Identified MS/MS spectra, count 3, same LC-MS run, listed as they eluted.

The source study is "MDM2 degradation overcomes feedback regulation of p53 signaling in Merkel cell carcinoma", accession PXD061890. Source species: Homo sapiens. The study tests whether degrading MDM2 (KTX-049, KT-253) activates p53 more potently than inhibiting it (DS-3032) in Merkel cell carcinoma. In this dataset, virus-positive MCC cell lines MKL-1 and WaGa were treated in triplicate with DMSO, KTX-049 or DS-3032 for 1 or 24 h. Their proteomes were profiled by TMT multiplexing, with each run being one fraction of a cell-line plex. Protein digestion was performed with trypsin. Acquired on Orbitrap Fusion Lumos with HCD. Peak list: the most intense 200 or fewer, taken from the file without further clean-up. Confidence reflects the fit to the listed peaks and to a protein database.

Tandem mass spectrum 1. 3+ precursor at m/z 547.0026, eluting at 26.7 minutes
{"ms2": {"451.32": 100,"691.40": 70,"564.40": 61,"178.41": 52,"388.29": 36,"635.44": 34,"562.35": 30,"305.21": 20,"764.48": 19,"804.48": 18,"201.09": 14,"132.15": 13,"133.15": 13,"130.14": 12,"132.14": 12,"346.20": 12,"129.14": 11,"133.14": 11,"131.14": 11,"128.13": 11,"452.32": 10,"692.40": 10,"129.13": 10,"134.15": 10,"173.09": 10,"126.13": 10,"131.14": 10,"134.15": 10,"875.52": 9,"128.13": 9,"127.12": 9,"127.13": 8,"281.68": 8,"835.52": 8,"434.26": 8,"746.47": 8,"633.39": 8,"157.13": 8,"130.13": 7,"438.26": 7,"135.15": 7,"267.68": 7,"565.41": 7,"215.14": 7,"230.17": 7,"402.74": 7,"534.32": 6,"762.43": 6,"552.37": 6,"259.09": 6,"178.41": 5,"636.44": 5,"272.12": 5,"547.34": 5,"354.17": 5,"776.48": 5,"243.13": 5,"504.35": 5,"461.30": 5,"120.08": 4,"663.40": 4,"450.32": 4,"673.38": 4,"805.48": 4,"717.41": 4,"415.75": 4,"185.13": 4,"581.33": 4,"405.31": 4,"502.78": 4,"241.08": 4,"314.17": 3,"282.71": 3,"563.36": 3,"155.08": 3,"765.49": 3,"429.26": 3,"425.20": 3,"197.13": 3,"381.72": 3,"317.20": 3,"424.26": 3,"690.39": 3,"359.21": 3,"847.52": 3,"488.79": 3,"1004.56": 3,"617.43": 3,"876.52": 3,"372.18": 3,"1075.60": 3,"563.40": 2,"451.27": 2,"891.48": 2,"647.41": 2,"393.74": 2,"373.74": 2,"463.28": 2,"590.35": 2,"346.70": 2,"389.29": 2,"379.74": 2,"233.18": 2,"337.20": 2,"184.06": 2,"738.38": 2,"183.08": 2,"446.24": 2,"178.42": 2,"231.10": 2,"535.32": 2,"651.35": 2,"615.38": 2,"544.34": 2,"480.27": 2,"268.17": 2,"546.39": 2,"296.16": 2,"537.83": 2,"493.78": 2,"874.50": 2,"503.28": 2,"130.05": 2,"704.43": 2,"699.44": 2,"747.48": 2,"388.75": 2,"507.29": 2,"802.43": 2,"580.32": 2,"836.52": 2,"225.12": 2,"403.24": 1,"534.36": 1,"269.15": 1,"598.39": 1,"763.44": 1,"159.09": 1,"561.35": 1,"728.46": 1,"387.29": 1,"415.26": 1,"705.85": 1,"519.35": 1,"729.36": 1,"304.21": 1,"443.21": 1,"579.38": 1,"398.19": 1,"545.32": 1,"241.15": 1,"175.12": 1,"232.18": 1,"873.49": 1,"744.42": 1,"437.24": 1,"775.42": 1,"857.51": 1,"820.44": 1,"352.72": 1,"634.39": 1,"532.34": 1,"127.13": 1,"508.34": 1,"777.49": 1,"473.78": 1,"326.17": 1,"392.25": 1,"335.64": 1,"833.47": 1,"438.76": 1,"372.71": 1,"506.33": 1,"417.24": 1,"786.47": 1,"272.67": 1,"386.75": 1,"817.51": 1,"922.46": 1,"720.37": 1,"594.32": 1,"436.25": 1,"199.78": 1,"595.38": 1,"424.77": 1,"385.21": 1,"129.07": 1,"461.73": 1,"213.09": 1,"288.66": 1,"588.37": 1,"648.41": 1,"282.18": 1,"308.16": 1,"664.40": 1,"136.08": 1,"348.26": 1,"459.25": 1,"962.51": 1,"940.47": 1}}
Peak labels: 451.32 -> y1 +K[TMTpro], 564.40 -> y2 +L, 282.71 -> y2++, 635.44 -> y3 +A, 764.48 -> y4 +E, 835.52 -> y5 +A, 562.35 -> b2 +K[TMTpro]E, 281.68 -> b2++, 691.40 -> b3 +E, 346.20 -> b3++, 804.48 -> b4 +L, 402.74 -> b4++, 875.52 -> b5 +A, 438.26 -> b5++, 1004.56 -> b6 +E, 502.78 -> b6++, 1075.60 -> b7 +A, 546.39 -> y2-H2O, 617.43 -> y3-H2O, 746.47 -> y4-H2O, 373.74 -> y4-H2O++, 817.51 -> y5-H2O, 544.34 -> b2-H2O, 545.32 -> b2-NH3, 272.67 -> b2-H2O++, 673.38 -> b3-H2O, 337.20 -> b3-H2O++, 786.47 -> b4-H2O, 393.74 -> b4-H2O++, 857.51 -> b5-H2O, 429.26 -> b5-H2O++, 493.78 -> b6-H2O++, 405.31 -> a1, 534.36 -> a2, 663.40 -> a3, 776.48 -> a4, 847.52 -> a5, 157.13 -> internal LA-CO, 173.09 -> internal AE-CO, 183.08 -> internal AE-H2O, 185.13 -> internal LA, 201.09 -> internal AE, 215.14 -> internal EL-CO, 225.12 -> internal EL-H2O, 231.10 -> internal EE-CO, 241.08 -> internal EE-H2O, 243.13 -> internal EL, 259.09 -> internal EE, 272.12 -> internal AEA, 296.16 -> internal ELA-H2O, 314.17 -> internal ELA, 354.17 -> internal EEL-H2O, 372.18 -> internal EEL, 385.21 -> internal LAEA, 443.21 -> internal EELA, 305.21 -> intact tag, 126.13 -> reporter, 127.12 -> reporter, 127.13 -> reporter, 127.13 -> reporter, 128.13 -> reporter, 128.13 -> reporter, 129.13 -> reporter, 129.14 -> reporter, 130.13 -> reporter, 130.14 -> reporter, 131.14 -> reporter, 131.14 -> reporter, 132.14 -> reporter, 132.15 -> reporter, 133.14 -> reporter, 133.15 -> reporter, 134.15 -> reporter, 134.15 -> reporter, 135.15 -> reporter, 282.18 -> b2++ 13C, 346.70 -> b3++ 13C, 403.24 -> b4++ 13C, 438.76 -> b5++ 13C, 452.32 -> y1 13C, 503.28 -> b6++ 13C, 563.36 -> b2 13C, 565.41 -> y2 13C, 636.44 -> y3 13C, 664.40 -> a3 13C, 692.40 -> b3 13C, 747.48 -> y4-H2O 13C, 765.49 -> y4 13C, 777.49 -> a4 13C, 805.48 -> b4 13C, 836.52 -> y5 13C, 876.52 -> b5 13C
What it could be: {"K[TMTpro]EELAEALK[TMTpro]": "fairly confident, 90%"}

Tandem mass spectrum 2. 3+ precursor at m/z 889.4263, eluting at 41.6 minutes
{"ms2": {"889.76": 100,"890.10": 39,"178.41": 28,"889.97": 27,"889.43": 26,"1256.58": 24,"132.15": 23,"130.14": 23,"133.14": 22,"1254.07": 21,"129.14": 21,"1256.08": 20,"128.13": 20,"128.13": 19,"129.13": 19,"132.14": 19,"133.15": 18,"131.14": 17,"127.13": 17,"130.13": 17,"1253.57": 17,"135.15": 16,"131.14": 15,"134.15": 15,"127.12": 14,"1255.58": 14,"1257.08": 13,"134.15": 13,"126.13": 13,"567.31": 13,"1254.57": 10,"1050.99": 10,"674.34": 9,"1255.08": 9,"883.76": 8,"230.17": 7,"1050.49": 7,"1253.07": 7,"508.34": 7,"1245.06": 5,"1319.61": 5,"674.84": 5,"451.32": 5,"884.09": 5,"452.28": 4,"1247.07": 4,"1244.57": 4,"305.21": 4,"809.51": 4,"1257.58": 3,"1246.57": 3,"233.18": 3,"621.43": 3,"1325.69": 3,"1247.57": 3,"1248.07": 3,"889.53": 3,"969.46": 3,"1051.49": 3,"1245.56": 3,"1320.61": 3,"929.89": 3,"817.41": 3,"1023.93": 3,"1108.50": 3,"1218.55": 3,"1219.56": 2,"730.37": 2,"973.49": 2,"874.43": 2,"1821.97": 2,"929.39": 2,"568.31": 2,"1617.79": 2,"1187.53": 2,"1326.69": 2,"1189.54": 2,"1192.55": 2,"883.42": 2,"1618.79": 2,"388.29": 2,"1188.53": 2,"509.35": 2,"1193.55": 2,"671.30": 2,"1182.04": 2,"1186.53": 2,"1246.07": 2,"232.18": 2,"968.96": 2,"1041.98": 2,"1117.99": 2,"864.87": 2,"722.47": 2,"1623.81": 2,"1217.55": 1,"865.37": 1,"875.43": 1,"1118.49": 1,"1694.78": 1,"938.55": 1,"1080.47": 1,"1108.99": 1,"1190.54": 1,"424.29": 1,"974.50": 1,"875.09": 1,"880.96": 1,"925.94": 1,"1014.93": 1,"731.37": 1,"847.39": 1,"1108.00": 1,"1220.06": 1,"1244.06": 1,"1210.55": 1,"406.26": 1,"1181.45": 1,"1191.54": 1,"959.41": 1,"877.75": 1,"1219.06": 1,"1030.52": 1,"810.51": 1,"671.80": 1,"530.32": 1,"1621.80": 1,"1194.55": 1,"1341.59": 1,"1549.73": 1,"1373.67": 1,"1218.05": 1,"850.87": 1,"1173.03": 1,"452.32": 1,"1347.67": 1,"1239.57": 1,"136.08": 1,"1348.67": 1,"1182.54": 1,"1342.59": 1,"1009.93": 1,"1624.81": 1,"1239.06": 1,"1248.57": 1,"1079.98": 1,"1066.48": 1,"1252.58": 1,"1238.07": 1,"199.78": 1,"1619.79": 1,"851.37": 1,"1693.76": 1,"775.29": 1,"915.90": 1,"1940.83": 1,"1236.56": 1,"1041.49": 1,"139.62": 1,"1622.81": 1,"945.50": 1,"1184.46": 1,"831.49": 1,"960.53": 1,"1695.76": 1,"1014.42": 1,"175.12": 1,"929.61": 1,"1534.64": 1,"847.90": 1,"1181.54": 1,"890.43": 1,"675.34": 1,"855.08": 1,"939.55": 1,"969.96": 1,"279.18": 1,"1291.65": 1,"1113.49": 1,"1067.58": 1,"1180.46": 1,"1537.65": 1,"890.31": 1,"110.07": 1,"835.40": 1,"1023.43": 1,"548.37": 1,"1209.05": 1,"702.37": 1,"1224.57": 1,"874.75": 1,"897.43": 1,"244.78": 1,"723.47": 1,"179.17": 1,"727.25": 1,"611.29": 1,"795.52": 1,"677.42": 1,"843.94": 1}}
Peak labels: 451.32 -> y1 +K[TMTpro], 508.34 -> y2 +G, 621.43 -> y3 +L, 722.47 -> y4 +T, 809.51 -> y5 +S, 938.55 -> y6 +E, 1067.58 -> y7 +E, 1325.69 -> y10 +GNS, 1549.73 -> y12 +SD[Cation:Na], 847.39 -> y14++ +GS, 968.96 -> y17++ +SGV, 1050.49 -> y18++ +Y, 1108.00 -> y19++ +D, 452.28 -> b1 +[TMTpro]-F, 567.31 -> b2 +D, 730.37 -> b3 +Y, 817.41 -> b4 +S, 874.43 -> b5 +G, 973.49 -> b6 +V, 1030.52 -> b7 +G, 1341.59 -> b10 +SSD[Cation:Na], 1041.49 -> y18-H2O++, 1041.98 -> y18-NH3++, 424.29 -> a1, 702.37 -> a3, 945.50 -> a6, 883.42 -> precursor-H2O+++, 883.76 -> precursor-NH3+++, 889.43 -> precursor+++, 136.08 -> Imm-Y, 305.21 -> intact tag, 126.13 -> reporter, 127.12 -> reporter, 127.13 -> reporter, 128.13 -> reporter, 128.13 -> reporter, 129.13 -> reporter, 129.14 -> reporter, 130.13 -> reporter, 130.14 -> reporter, 131.14 -> reporter, 131.14 -> reporter, 132.14 -> reporter, 132.15 -> reporter, 133.14 -> reporter, 133.15 -> reporter, 134.15 -> reporter, 134.15 -> reporter, 135.15 -> reporter, 452.32 -> y1 13C, 509.35 -> y2 13C, 568.31 -> b2 13C, 723.47 -> y4 13C, 731.37 -> b3 13C, 810.51 -> y5 13C, 847.90 -> y14++ 13C, 875.43 -> b5 13C, 884.09 -> precursor-NH3+++ 13C, 939.55 -> y6 13C, 969.46 -> y17++ 13C, 969.96 -> y17++ 13C2, 974.50 -> b6 13C, 1050.99 -> y18++ 13C, 1051.49 -> y18++ 13C2, 1108.50 -> y19++ 13C, 1108.99 -> y19++ 13C2, 1326.69 -> y10 13C, 1342.59 -> b10 13C
What it could be: {"[TMTpro]-FDYSGVGSSDGNSEESTLGK[TMTpro] with a sodium ion in place of a proton (+21.982 Da); the site is not settled": "fairly confident, 90%"}

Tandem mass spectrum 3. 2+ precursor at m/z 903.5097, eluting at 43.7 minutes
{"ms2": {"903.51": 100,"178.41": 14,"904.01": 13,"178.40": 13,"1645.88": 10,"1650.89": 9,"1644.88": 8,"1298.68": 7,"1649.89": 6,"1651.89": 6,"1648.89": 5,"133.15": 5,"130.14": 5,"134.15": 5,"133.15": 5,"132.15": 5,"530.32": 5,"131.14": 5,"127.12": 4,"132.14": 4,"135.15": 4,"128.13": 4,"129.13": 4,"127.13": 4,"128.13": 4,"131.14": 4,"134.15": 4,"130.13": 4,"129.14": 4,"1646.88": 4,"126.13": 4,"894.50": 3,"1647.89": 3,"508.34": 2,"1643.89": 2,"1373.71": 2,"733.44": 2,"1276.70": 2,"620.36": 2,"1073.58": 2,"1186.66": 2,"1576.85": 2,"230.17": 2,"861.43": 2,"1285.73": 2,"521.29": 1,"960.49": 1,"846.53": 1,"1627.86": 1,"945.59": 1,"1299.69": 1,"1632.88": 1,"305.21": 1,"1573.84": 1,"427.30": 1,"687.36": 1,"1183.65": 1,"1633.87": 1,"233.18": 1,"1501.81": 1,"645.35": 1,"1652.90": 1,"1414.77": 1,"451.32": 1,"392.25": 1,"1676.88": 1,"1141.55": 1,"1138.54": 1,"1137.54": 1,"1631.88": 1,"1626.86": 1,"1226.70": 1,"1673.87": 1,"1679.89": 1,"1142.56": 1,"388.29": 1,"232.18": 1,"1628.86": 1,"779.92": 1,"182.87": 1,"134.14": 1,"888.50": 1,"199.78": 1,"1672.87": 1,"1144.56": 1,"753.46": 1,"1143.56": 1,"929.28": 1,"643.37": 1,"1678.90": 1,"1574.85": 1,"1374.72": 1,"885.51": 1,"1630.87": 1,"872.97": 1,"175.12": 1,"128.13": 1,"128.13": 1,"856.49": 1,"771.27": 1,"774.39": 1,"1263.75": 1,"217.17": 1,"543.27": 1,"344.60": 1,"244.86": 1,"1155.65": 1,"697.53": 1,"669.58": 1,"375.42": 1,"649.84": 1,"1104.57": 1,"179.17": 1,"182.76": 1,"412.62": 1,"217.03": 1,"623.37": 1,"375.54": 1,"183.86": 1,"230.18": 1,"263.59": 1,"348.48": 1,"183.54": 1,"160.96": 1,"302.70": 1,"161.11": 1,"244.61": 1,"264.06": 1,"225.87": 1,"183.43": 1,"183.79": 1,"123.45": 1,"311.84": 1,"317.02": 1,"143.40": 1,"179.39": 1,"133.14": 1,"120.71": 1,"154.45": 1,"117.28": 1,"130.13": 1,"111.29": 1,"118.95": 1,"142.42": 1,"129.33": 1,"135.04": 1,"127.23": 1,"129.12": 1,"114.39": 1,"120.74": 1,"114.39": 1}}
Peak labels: 451.32 -> y1 +K[TMTpro], 508.34 -> y2 +G, 623.37 -> y3 +D, 774.39 -> y4 +E[Cation:Na], 861.43 -> y5 +S, 960.49 -> y6 +V, 1073.58 -> y7 +L, 1186.66 -> y8 +L, 1285.73 -> y9 +V, 643.37 -> y9++, 1414.77 -> y10 +E, 392.25 -> b1 +[TMTpro]-S, 521.29 -> b2 +E, 620.36 -> b3 +V, 733.44 -> b4 +L, 846.53 -> b5 +L, 945.59 -> b6 +V, 1183.65 -> b8 +SE[Cation:Na], 1298.68 -> b9 +D, 1155.65 -> a8, 894.50 -> precursor-H2O++, 903.51 -> precursor++, 305.21 -> intact tag, 126.13 -> reporter, 127.12 -> reporter, 127.13 -> reporter, 128.13 -> reporter, 128.13 -> reporter, 128.13 -> reporter, 128.13 -> reporter, 129.13 -> reporter, 129.14 -> reporter, 130.13 -> reporter, 130.13 -> reporter, 130.14 -> reporter, 131.14 -> reporter, 131.14 -> reporter, 132.14 -> reporter, 132.15 -> reporter, 133.14 -> reporter, 133.15 -> reporter, 133.15 -> reporter, 134.14 -> reporter, 134.15 -> reporter, 134.15 -> reporter, 135.15 -> reporter, 904.01 -> precursor++ 13C, 1299.69 -> b9 13C
What it could be: {"[TMTpro]-SEVLLVSEDGK[TMTpro] + a sodium ion in place of a proton (+21.982 Da) (site open)": "fairly confident, 90%"}